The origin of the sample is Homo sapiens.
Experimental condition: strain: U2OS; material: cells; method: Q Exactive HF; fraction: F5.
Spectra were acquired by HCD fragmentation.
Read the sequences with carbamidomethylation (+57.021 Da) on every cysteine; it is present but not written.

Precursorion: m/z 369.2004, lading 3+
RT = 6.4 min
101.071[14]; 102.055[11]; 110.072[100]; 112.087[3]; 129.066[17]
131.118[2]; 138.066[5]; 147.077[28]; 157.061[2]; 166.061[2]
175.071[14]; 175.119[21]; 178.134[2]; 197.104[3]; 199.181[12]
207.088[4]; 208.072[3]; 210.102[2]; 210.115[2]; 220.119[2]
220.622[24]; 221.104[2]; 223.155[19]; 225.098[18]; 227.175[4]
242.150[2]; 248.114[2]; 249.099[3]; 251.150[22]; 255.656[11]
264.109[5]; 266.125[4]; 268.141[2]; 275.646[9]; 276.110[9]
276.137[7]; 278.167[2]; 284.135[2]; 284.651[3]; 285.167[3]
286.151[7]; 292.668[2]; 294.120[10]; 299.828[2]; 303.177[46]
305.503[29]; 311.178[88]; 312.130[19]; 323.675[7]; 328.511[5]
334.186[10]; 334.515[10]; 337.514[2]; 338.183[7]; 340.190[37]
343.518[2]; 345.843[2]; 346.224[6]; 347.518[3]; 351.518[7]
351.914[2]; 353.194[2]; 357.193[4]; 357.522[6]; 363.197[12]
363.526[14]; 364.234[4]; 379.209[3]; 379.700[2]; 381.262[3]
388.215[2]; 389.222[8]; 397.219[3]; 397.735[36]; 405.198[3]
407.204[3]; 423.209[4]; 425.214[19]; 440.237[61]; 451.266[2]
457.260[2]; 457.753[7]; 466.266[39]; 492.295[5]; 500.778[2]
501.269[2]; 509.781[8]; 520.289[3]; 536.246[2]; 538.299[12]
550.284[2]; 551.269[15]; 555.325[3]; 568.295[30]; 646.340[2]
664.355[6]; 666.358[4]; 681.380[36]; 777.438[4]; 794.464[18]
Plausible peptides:
#1 SSHLLQHQR - moderate
#2 SSHLIQHQR - very weak
Leucine and isoleucine cannot be told apart here.
Neutral mass: 1104.579 Da
Peaks accounted for (best match): 101.071 (immonium Q) | 110.072 (immonium H) | 112.087 (immonium R-NH3) | 147.077 (a2) | 157.061 (b2-H2O) | 175.071 (b2) | 175.119 (y1) | 197.104 (internal-SH-CO) | 199.181 (internal-LL-CO) | 207.088 (internal-SH-H2O) | 220.622 (y3++) | 223.155 (internal-HL-CO) | 225.098 (internal-SH) | 227.175 (internal-LL) | 242.150 (internal-LQ) | 251.150 (internal-HL) | 266.125 (internal-QH) | 276.137 (y4-NH3++) | 284.135 (a3) | 284.651 (y4++) | 285.167 (y2-H2O) | 286.151 (y2-NH3) | 294.120 (b3-H2O) | 303.177 (y2) | 311.178 (y7+++) | 312.130 (b3) | 338.183 (internal-SHL) | 340.190 (y8+++) | 363.197 (prec-H2O+++) | 363.526 (prec-NH3+++) | 364.234 (internal-HLL) | 379.209 (internal-LQH) | 389.222 (y6-NH3++) | 397.219 (a4) | 397.735 (y6++) | 407.204 (b4-H2O) | 423.209 (y3-NH3) | 425.214 (b4) | 440.237 (y3) | 451.266 (internal-SHLL) | 457.753 (y7-NH3++) | 466.266 (y7++) | 492.295 (internal-HLLQ) | 500.778 (y8-H2O++) | 501.269 (y8-NH3++) | 509.781 (y8++) | 520.289 (b5-H2O) | 538.299 (b5) | 550.284 (y4-H2O) | 551.269 (y4-NH3) | 568.295 (y4) | 664.355 (y5-NH3) | 666.358 (b6) | 681.380 (y5) | 777.438 (y6-NH3) | 794.464 (y6)